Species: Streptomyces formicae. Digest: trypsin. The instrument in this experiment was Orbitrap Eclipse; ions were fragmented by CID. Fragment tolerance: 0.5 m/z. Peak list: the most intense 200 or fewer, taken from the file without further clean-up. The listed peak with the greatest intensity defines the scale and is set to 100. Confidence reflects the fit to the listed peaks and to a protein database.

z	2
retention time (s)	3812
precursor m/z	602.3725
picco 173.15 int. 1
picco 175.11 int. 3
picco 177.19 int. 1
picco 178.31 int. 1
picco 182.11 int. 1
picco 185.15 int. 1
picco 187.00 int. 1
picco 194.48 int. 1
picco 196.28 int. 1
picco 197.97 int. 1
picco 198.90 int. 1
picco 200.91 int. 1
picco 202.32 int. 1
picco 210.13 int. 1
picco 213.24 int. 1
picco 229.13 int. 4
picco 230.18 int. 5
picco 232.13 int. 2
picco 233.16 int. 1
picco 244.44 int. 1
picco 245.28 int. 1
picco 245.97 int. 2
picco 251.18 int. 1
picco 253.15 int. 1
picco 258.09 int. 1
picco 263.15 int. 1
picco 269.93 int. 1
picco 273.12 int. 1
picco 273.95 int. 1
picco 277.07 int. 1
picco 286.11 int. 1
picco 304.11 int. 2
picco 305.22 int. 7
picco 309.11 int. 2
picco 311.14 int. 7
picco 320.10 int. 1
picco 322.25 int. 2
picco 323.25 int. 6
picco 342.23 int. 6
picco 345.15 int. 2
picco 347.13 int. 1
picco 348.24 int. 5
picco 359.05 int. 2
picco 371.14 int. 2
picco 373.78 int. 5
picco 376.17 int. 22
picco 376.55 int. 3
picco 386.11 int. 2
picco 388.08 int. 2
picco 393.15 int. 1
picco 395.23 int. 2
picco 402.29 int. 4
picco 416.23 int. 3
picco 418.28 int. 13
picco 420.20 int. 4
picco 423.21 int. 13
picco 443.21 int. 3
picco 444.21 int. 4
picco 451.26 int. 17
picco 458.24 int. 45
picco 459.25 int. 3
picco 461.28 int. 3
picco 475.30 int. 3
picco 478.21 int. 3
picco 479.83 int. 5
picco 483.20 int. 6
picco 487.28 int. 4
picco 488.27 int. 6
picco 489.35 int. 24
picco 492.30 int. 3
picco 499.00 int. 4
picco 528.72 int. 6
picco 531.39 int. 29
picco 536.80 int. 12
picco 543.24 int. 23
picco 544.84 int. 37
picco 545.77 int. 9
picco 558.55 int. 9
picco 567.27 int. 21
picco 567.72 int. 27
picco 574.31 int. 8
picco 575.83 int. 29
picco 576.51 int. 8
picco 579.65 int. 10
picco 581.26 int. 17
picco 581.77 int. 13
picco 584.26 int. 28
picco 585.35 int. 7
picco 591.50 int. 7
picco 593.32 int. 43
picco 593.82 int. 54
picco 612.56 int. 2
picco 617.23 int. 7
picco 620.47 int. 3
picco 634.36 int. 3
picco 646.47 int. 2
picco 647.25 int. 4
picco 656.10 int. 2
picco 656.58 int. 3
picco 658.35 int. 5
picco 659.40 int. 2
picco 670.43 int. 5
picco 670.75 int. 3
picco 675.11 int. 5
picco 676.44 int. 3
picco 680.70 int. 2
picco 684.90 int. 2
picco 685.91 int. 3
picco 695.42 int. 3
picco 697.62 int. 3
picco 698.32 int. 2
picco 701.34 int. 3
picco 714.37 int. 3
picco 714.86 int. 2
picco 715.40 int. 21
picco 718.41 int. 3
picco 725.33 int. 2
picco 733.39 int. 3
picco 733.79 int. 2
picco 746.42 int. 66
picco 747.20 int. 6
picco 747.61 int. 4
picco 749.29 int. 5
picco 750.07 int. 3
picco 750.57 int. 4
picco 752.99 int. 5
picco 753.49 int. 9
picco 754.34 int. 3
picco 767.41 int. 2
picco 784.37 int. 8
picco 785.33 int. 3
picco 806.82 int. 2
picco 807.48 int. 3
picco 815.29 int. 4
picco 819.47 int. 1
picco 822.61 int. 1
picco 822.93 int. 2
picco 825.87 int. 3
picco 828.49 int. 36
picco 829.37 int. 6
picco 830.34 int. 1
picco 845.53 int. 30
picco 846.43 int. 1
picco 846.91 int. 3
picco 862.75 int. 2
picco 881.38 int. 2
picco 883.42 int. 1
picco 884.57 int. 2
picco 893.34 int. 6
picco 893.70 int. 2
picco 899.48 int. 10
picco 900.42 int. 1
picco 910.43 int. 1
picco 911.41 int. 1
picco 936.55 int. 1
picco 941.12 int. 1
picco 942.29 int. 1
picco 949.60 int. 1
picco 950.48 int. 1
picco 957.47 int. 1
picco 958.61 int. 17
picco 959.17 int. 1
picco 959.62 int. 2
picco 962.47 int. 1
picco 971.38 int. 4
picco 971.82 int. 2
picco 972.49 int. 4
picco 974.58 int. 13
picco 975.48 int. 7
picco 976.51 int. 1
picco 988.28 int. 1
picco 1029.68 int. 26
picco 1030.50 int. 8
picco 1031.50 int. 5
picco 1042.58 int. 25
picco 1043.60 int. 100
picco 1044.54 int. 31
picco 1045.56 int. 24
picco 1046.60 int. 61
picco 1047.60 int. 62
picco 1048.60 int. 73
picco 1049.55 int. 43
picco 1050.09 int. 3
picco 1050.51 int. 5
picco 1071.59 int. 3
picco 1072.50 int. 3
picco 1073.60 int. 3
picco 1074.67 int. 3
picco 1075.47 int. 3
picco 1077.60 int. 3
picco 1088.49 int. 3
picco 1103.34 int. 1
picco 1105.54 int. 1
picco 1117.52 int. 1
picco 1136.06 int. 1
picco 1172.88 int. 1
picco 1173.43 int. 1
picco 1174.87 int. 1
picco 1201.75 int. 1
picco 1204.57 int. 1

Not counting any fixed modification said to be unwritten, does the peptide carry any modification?
Yes (a TMTpro tag on the N-terminus).

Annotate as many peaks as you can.
175.11: y_1, 458.24: y_4, 658.35: y_6, 715.40: y_7, 828.49: y_8, 376.17: b_1, 489.35: b_2, 746.42: b_5, 845.53: b_6, 958.61: b_7, 1029.68: b_8, 229.13: y_2-NH3, 342.23: y_3-NH3, 348.24: a_1, 461.28: a_2, 593.82: p-H2O++, 459.25: y_4 iso1, 659.40: y_6 iso1, 829.37: y_8 iso1, 846.43: b_6 iso1, 1030.50: b_8 iso1

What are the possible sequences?
[TMTpro]-ALGAEVLAR
Certainty: 99%

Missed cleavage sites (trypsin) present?
Count: 0.

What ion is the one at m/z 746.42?
That peak, m/z 746.42, is b_5: the first 5 residues (ALGAE), charge 1+.

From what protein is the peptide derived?
3-oxoacyl-[acyl-carrier protein] reductase (KY5_0707, A0A291Q2K7), residues 74 to 82.

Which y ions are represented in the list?
y1, y4, y6, y7 and y8.